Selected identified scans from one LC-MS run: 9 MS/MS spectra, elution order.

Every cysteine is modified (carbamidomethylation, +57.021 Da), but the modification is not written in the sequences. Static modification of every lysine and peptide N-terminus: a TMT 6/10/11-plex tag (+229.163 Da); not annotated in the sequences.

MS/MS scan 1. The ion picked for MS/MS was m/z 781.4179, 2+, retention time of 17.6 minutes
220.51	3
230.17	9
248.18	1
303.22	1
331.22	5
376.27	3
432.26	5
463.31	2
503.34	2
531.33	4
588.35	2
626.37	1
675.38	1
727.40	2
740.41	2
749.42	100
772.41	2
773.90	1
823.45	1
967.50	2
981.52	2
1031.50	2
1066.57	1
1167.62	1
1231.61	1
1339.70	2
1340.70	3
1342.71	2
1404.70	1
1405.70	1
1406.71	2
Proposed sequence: TTVGSGGM(ox)YSK
How sure: 0.99
Alternatives: nothing close
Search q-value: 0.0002
Observed mass: 1560.821 Da
Assigned peaks:
220.51	3	?
230.17	9	whole tag
248.18	1	?
303.22	1	a1
331.22	5	b1
376.27	3	y1
432.26	5	b2
463.31	2	y2
503.34	2	a3
531.33	4	b3
588.35	2	b4
626.37	1	y3
675.38	1	b5
727.40	2	?
740.41	2	?
749.42	100	parent-CH4SO(2+)
772.41	2	parent-H2O(2+)
773.90	1	?
823.45	1	y6-CH4SO
967.50	2	y8-CH4SO
981.52	2	?
1031.50	2	y8
1066.57	1	y9-CH4SO
1167.62	1	y10-CH4SO
1231.61	1	y10
1339.70	2	?
1340.70	3	?
1342.71	2	?
1404.70	1	?
1405.70	1	?
1406.71	2	?

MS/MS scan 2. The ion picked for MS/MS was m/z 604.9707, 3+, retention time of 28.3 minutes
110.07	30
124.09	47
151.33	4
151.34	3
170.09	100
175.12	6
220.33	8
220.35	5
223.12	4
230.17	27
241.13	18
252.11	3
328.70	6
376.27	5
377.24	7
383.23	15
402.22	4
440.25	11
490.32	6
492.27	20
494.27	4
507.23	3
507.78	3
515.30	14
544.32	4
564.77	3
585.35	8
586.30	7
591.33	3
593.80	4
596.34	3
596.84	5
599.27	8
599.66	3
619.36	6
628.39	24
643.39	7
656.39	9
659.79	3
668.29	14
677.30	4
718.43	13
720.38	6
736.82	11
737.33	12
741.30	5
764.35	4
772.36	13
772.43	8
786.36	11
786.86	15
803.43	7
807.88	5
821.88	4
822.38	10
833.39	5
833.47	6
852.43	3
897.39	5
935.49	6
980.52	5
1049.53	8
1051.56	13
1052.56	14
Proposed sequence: LGANAM(ox)LGVSM(ox)ATCR
How sure: 0.90
Alternatives: nothing close
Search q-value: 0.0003
Observed mass: 1811.890 Da
Assigned peaks:
110.07	30	?
124.09	47	?
151.33	4	?
151.34	3	?
170.09	100	?
175.12	6	y1
220.33	8	?
220.35	5	?
223.12	4	?
230.17	27	whole tag
241.13	18	?
252.11	3	?
328.70	6	?
376.27	5	?
377.24	7	?
383.23	15	?
402.22	4	?
440.25	11	?
490.32	6	?
492.27	20	?
494.27	4	?
507.23	3	y4
507.78	3	?
515.30	14	?
544.32	4	?
564.77	3	?
585.35	8	b4
586.30	7	?
591.33	3	?
593.80	4	?
596.34	3	?
596.84	5	?
599.27	8	?
599.66	3	?
619.36	6	?
628.39	24	?
643.39	7	?
656.39	9	b5
659.79	3	?
668.29	14	?
677.30	4	y6-CH4SO
718.43	13	?
720.38	6	?
736.82	11	?
737.33	12	?
741.30	5	y6
764.35	4	?
772.36	13	?
772.43	8	?
786.36	11	?
786.86	15	?
803.43	7	b6
807.88	5	?
821.88	4	?
822.38	10	?
833.39	5	y8-CH4SO
833.47	6	?
852.43	3	?
897.39	5	y8
935.49	6	?
980.52	5	?
1049.53	8	?
1051.56	13	?
1052.56	14	?
Probable co-eluting peptide: EGVIHNYEVQLQR [z=3] - b3 515.30, y4 544.32, b4 628.39, y5 643.39, y6 772.43, y7 935.49, y8 1049.53

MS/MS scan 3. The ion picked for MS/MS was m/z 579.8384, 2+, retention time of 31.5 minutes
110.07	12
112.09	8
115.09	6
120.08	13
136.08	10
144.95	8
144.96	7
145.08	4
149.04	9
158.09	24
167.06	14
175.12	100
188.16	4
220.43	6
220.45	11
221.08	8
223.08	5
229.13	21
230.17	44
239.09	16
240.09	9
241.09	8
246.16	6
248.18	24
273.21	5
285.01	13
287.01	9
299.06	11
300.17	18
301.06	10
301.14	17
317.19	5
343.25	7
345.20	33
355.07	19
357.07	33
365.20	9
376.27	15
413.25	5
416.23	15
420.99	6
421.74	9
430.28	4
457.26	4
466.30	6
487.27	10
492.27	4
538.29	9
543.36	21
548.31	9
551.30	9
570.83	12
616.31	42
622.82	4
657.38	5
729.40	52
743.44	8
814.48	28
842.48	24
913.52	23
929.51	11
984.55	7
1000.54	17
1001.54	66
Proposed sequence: DAAELLAAR
How sure: 0.99
Alternatives: nothing close
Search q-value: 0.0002
Observed mass: 1157.662 Da
Assigned peaks:
110.07	12	?
112.09	8	imm. R-NH3
115.09	6	?
120.08	13	?
136.08	10	?
144.95	8	?
144.96	7	?
145.08	4	?
149.04	9	?
158.09	24	y1-NH3
167.06	14	?
175.12	100	y1
188.16	4	?
220.43	6	?
220.45	11	?
221.08	8	?
223.08	5	?
229.13	21	y2-NH3
230.17	44	whole tag
239.09	16	?
240.09	9	?
241.09	8	?
246.16	6	y2
248.18	24	?
273.21	5	?
285.01	13	?
287.01	9	?
299.06	11	?
300.17	18	y3-NH3
301.06	10	?
301.14	17	?
317.19	5	y3
343.25	7	?
345.20	33	b1
355.07	19	?
357.07	33	?
365.20	9	?
376.27	15	?
413.25	5	y4-NH3
416.23	15	b2
420.99	6	?
421.74	9	?
430.28	4	y4
457.26	4	?
466.30	6	?
487.27	10	b3
492.27	4	?
538.29	9	?
543.36	21	y5
548.31	9	?
551.30	9	?
570.83	12	parent-H2O(2+)
616.31	42	b4
622.82	4	?
657.38	5	?
729.40	52	b5
743.44	8	y7
814.48	28	y8
842.48	24	b6
913.52	23	b7
929.51	11	?
984.55	7	b8
1000.54	17	?
1001.54	66	?

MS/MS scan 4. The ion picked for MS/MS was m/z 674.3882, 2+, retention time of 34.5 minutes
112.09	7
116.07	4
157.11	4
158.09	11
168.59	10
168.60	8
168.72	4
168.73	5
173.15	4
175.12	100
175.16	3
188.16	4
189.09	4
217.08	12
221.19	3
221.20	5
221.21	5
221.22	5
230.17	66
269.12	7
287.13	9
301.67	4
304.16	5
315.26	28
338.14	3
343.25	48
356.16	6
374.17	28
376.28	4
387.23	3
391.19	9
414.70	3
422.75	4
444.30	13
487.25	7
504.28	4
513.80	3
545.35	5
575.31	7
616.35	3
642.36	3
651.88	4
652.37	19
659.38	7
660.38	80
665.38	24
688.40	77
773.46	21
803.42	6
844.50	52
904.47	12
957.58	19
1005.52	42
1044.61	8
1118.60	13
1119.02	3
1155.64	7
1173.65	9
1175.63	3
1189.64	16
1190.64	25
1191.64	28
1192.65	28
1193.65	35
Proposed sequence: LTTDLAISER
How sure: 0.99
Alternatives: nothing close
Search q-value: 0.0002
Observed mass: 1346.762 Da
Assigned peaks:
112.09	7	imm. R-NH3
116.07	4	?
157.11	4	y1-H2O
158.09	11	y1-NH3
168.59	10	?
168.60	8	?
168.72	4	?
168.73	5	?
173.15	4	?
175.12	100	y1
175.16	3	?
188.16	4	?
189.09	4	int(TD-CO)
217.08	12	int(TD)
221.19	3	?
221.20	5	?
221.21	5	?
221.22	5	?
230.17	66	whole tag
269.12	7	?
287.13	9	y2-NH3
301.67	4	?
304.16	5	y2
315.26	28	a1
338.14	3	?
343.25	48	b1
356.16	6	?
374.17	28	y3-NH3
376.28	4	?
387.23	3	?
391.19	9	y3
414.70	3	?
422.75	4	?
444.30	13	b2
487.25	7	y4-NH3
504.28	4	y4
513.80	3	?
545.35	5	b3
575.31	7	y5
616.35	3	?
642.36	3	b4-H2O
651.88	4	?
652.37	19	?
659.38	7	?
660.38	80	b4
665.38	24	parent-H2O(2+)
688.40	77	y6
773.46	21	b5
803.42	6	y7
844.50	52	b6
904.47	12	y8
957.58	19	b7
1005.52	42	y9
1044.61	8	b8
1118.60	13	?
1119.02	3	?
1155.64	7	b9-H2O
1173.65	9	b9
1175.63	3	?
1189.64	16	?
1190.64	25	?
1191.64	28	?
1192.65	28	?
1193.65	35	?

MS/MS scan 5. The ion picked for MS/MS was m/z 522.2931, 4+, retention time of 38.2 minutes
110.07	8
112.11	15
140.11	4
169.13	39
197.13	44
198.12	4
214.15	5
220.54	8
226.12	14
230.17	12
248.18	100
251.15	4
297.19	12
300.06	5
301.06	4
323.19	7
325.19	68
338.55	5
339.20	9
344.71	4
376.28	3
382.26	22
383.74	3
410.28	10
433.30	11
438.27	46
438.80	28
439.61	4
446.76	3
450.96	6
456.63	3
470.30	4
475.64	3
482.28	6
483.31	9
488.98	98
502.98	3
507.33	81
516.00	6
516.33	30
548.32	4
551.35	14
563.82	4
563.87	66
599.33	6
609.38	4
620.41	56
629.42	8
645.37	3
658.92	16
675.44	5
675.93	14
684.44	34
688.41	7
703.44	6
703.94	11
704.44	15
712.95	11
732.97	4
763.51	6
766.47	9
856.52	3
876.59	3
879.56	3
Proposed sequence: INAGAVHAYALMPGDK
How sure: 0.90
Alternatives: nothing close
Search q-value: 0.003
Observed mass: 2085.143 Da
Assigned peaks:
110.07	8	imm. H
112.11	15	?
140.11	4	?
169.13	39	?
197.13	44	?
198.12	4	?
214.15	5	?
220.54	8	?
226.12	14	?
230.17	12	whole tag
248.18	100	?
251.15	4	?
297.19	12	?
300.06	5	?
301.06	4	?
323.19	7	y4(2+)
325.19	68	?
338.55	5	?
339.20	9	?
344.71	4	?
376.28	3	y1
382.26	22	?
383.74	3	?
410.28	10	?
433.30	11	?
438.27	46	?
438.80	28	?
439.61	4	?
446.76	3	b7(2+)
450.96	6	?
456.63	3	?
470.30	4	?
475.64	3	?
482.28	6	b8(2+)
483.31	9	?
488.98	98	?
502.98	3	?
507.33	81	?
516.00	6	?
516.33	30	?
548.32	4	y3
551.35	14	?
563.82	4	b9(2+)
563.87	66	?
599.33	6	b10(2+)
609.38	4	?
620.41	56	?
629.42	8	?
645.37	3	y4
658.92	16	?
675.44	5	?
675.93	14	?
684.44	34	?
688.41	7	?
703.44	6	?
703.94	11	?
704.44	15	?
712.95	11	?
732.97	4	?
763.51	6	?
766.47	9	?
856.52	3	?
876.59	3	?
879.56	3	?

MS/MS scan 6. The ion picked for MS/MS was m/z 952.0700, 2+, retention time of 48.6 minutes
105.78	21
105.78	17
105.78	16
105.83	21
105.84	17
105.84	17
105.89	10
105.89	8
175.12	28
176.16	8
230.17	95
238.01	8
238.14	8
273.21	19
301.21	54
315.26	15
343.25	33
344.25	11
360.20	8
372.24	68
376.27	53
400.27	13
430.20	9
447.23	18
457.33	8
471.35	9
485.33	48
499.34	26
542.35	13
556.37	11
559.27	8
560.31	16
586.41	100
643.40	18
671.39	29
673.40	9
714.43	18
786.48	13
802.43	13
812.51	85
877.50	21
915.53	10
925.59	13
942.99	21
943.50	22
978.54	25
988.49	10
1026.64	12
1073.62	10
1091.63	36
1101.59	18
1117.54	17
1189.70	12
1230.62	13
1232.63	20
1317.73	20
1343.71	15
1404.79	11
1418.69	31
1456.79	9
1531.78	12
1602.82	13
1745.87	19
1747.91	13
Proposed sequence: IGVGSAYTLPEPLK
How sure: 0.99
Alternatives: nothing close
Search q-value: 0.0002
Observed mass: 1902.125 Da
Assigned peaks:
105.78	21	?
105.78	17	?
105.78	16	?
105.83	21	?
105.84	17	?
105.84	17	?
105.89	10	?
105.89	8	?
175.12	28	?
176.16	8	?
230.17	95	whole tag
238.01	8	?
238.14	8	?
273.21	19	?
301.21	54	?
315.26	15	a1
343.25	33	b1
344.25	11	?
360.20	8	?
372.24	68	?
376.27	53	y1
400.27	13	b2
430.20	9	?
447.23	18	?
457.33	8	?
471.35	9	a3
485.33	48	?
499.34	26	b3
542.35	13	?
556.37	11	b4
559.27	8	?
560.31	16	?
586.41	100	y3
643.40	18	b5
671.39	29	?
673.40	9	?
714.43	18	b6
786.48	13	?
802.43	13	?
812.51	85	y5
877.50	21	b7
915.53	10	?
925.59	13	y6
942.99	21	?
943.50	22	?
978.54	25	b8
988.49	10	?
1026.64	12	y7
1073.62	10	b9-H2O
1091.63	36	b9
1101.59	18	?
1117.54	17	?
1189.70	12	y8
1230.62	13	?
1232.63	20	?
1317.73	20	b11
1343.71	15	?
1404.79	11	y11
1418.69	31	?
1456.79	9	?
1531.78	12	?
1602.82	13	?
1745.87	19	?
1747.91	13	?
Probable co-eluting peptide: AALGEMGEELILSGQR [z=2] - y1 175.12, y3 360.20, b2 372.24, y4 447.23, b3 485.33, b4 542.35, y5 560.31, b5 671.39, y6 673.40, y7 786.48, b6 802.43, y8 915.53, b8 988.49, y10 1101.59, b9 1117.54, b10 1230.62, y11 1232.63, b11 1343.71, y13 1418.69, b12 1456.79, y14 1531.78, y15 1602.82

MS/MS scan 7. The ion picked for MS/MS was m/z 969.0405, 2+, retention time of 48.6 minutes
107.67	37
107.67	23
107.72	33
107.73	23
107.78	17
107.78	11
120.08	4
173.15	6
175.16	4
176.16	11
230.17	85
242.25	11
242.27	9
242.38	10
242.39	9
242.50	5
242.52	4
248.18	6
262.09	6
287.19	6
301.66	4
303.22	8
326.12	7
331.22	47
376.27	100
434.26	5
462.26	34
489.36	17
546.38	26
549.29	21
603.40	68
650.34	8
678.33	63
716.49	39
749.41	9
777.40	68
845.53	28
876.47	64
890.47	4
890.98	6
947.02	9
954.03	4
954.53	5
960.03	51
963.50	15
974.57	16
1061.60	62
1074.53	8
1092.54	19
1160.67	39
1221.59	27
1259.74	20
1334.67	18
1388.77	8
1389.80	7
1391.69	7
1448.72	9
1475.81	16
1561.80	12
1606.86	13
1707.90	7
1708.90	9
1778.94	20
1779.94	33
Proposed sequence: TMSEVVSEELGGLK
How sure: 0.99
Alternatives: nothing close
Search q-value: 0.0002
Observed mass: 1936.066 Da
Assigned peaks:
107.67	37	?
107.67	23	?
107.72	33	?
107.73	23	?
107.78	17	?
107.78	11	?
120.08	4	?
173.15	6	?
175.16	4	?
176.16	11	?
230.17	85	whole tag
242.25	11	?
242.27	9	?
242.38	10	?
242.39	9	?
242.50	5	?
242.52	4	?
248.18	6	?
262.09	6	?
287.19	6	?
301.66	4	?
303.22	8	a1
326.12	7	?
331.22	47	b1
376.27	100	y1
434.26	5	a2
462.26	34	b2
489.36	17	y2
546.38	26	y3
549.29	21	b3
603.40	68	y4
650.34	8	a4
678.33	63	b4
716.49	39	y5
749.41	9	a5
777.40	68	b5
845.53	28	y6
876.47	64	b6
890.47	4	?
890.98	6	?
947.02	9	?
954.03	4	?
954.53	5	?
960.03	51	parent-H2O(2+)
963.50	15	b7
974.57	16	y7
1061.60	62	y8
1074.53	8	b8-H2O
1092.54	19	b8
1160.67	39	y9
1221.59	27	b9
1259.74	20	y10
1334.67	18	b10
1388.77	8	y11
1389.80	7	?
1391.69	7	b11
1448.72	9	b12
1475.81	16	y12
1561.80	12	b13
1606.86	13	y13
1707.90	7	?
1708.90	9	?
1778.94	20	?
1779.94	33	?

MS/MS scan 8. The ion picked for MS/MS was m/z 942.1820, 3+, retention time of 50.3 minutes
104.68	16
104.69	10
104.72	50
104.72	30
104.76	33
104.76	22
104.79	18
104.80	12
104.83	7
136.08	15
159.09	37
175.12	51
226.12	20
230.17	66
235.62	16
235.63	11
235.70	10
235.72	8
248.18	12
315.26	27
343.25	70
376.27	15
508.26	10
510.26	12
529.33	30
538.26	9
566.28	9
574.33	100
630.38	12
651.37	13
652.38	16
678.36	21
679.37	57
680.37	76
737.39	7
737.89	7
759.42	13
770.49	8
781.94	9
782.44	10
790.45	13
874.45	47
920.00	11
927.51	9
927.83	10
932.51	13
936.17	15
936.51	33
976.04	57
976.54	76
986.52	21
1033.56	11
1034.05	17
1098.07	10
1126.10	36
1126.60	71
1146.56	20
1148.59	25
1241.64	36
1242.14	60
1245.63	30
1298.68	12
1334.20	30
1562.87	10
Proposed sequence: LWTEDSGGAVPQIVRPLSDLSQAR
How sure: 0.90
Alternatives: nothing close
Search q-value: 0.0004
Observed mass: 2823.524 Da
Assigned peaks:
104.68	16	?
104.69	10	?
104.72	50	?
104.72	30	?
104.76	33	?
104.76	22	?
104.79	18	?
104.80	12	?
104.83	7	?
136.08	15	?
159.09	37	imm. W
175.12	51	y1
226.12	20	int(PQ)
230.17	66	whole tag
235.62	16	?
235.63	11	?
235.70	10	?
235.72	8	?
248.18	12	?
315.26	27	a1
343.25	70	b1
376.27	15	?
508.26	10	?
510.26	12	?
529.33	30	b2
538.26	9	?
566.28	9	?
574.33	100	y5
630.38	12	b3
651.37	13	?
652.38	16	?
678.36	21	?
679.37	57	?
680.37	76	?
737.39	7	?
737.89	7	?
759.42	13	b4
770.49	8	?
781.94	9	y14-NH3(2+)
782.44	10	y14-NH3(2+) M+1
790.45	13	y14(2+)
874.45	47	b5
920.00	11	b15(2+)
927.51	9	?
927.83	10	?
932.51	13	y18(2+)
936.17	15	parent-H2O(3+)
936.51	33	parent-NH3(3+)
976.04	57	y19(2+)
976.54	76	y19(2+) M+1
986.52	21	y9
1033.56	11	y20(2+)
1034.05	17	y20(2+) M+1
1098.07	10	y21(2+)
1126.10	36	b19(2+)
1126.60	71	b19(2+) M+1
1146.56	20	b9
1148.59	25	y22(2+)
1241.64	36	y23(2+)
1242.14	60	y23(2+) M+1
1245.63	30	b10
1298.68	12	?
1334.20	30	?
1562.87	10	y14-NH3

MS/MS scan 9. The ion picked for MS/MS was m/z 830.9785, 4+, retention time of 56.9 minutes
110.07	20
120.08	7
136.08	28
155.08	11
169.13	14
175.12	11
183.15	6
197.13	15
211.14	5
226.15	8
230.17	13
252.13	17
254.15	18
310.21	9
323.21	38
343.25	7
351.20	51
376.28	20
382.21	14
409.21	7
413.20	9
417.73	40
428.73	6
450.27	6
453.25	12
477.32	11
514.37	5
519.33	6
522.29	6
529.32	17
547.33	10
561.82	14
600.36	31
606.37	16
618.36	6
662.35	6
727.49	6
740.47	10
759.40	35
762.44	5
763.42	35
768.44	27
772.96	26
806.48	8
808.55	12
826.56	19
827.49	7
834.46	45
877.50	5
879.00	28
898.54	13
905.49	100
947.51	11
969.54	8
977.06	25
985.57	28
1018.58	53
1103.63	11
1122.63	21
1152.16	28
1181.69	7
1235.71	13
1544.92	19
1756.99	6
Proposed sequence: IADAYAALPPGVPVPDPLVLHSASPEILIR
How sure: 0.99
Alternatives: nothing close
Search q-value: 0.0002
Observed mass: 3319.885 Da
Assigned peaks:
110.07	20	imm. H
120.08	7	?
136.08	28	imm. Y
155.08	11	int(PG)
169.13	14	int(VP-CO)
175.12	11	y1
183.15	6	int(LP-CO)
197.13	15	int(VP)
211.14	5	int(LP)
226.15	8	?
230.17	13	whole tag
252.13	17	int(PPG)
254.15	18	int(PGV)
310.21	9	int(PLV)
323.21	38	?
343.25	7	b1
351.20	51	int(PPGV)
376.28	20	?
382.21	14	?
409.21	7	int(PVPD)
413.20	9	?
417.73	40	?
428.73	6	?
450.27	6	int(PGVPV)
453.25	12	?
477.32	11	?
514.37	5	y4
519.33	6	?
522.29	6	int(PDPLV)
529.32	17	b3
547.33	10	int(PPGVPV)
561.82	14	y10(2+)
600.36	31	b4
606.37	16	?
618.36	6	y11(2+)
662.35	6	?
727.49	6	?
740.47	10	y6
759.40	35	?
762.44	5	?
763.42	35	b5
768.44	27	y22(3+)
772.96	26	y14(2+)
806.48	8	?
808.55	12	?
826.56	19	?
827.49	7	?
834.46	45	b6
877.50	5	a7
879.00	28	y16(2+)
898.54	13	y8
905.49	100	b7
947.51	11	?
969.54	8	?
977.06	25	y18(2+)
985.57	28	y9
1018.58	53	b8
1103.63	11	y21(2+)
1122.63	21	y10
1152.16	28	y22(2+)
1181.69	7	?
1235.71	13	y11
1544.92	19	y14
1756.99	6	y16

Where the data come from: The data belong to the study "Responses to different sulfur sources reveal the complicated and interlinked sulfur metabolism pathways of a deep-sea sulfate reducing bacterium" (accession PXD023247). The sample material stems from Oceanidesulfovibrio marinus. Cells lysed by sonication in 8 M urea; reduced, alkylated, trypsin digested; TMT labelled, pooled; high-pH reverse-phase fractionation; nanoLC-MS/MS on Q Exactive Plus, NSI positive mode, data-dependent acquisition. Sample conditions: run type: fraction series; strain: CS1; material: cells. Digestion protease: trypsin. Mass spectrometer: Q Exactive Plus. Fragmentation method: HCD.